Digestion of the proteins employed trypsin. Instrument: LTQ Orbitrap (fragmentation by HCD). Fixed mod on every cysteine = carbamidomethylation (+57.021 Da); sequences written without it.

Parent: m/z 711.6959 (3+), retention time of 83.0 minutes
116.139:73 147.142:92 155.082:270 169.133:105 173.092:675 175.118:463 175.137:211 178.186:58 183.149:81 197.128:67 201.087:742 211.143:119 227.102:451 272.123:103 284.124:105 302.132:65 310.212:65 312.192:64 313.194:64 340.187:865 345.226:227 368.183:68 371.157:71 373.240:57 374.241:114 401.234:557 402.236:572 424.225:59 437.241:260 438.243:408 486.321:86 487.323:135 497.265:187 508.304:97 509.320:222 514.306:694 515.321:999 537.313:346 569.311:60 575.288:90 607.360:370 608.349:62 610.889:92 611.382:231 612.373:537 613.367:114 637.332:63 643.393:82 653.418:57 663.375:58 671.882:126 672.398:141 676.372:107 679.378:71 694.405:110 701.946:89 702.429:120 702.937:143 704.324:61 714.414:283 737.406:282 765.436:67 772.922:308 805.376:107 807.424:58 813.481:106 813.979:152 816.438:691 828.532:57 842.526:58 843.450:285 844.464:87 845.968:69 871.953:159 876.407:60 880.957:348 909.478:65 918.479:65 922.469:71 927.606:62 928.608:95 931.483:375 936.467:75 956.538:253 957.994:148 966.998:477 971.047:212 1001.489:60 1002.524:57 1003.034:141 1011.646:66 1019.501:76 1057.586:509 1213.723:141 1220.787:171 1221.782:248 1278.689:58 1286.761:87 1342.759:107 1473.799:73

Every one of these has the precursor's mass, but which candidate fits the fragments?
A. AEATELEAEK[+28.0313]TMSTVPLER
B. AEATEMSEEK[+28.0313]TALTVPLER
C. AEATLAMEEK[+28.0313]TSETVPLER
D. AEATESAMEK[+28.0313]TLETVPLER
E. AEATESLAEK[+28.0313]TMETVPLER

Option D. Compare the matched b and y ions: 11 for A, 10 for B, 10 for C, 19 for D and 12 for E.

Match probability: 0.90
Fragment assignments: 175.118 is y1; 613.367 is y5; 714.414 is y6; 843.450 is y7; 956.538 is y8; 1057.586 is y9; 1213.723 is y10; 607.360 is y10++; 1342.759 is y11; 671.882 is y11++; 1473.799 is y12; 737.406 is y12++; 772.922 is y13++; 816.438 is y14++; 880.957 is y15++; 931.483 is y16++; 966.998 is y17++; 201.087 is b2; 272.123 is b3; 663.375 is y11-NH3++; 807.424 is y14-H2O++; 871.953 is y15-H2O++; 922.469 is y16-H2O++; 957.994 is y17-H2O++; 173.092 is a2; 169.133 is int VP-CO; 183.149 is int PL-CO; 197.128 is int VP; 211.143 is int PL; 284.124 is int EAT-H2O; 302.132 is int EAT; 310.212 is int VPL; 340.187 is int PLE